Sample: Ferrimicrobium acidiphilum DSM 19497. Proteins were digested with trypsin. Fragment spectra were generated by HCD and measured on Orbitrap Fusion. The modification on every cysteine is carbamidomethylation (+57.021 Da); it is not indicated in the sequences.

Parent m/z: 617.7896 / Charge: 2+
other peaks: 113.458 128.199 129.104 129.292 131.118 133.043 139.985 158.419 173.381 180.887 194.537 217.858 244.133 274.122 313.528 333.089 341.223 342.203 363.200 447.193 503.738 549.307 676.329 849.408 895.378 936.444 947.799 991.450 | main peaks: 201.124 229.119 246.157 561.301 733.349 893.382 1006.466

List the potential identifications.
#1 DILCGDVTDAR (99%)

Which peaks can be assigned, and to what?
y2	246.157
y5	561.301
y6	676.329
y7	733.349
y8	893.382
y8^2	447.193
y9	1006.466
y9^2	503.738
b2	229.119
b3	342.203
a2	201.124
int(LC)	274.122
int(CGD)	333.089
immonium C(cam)	133.043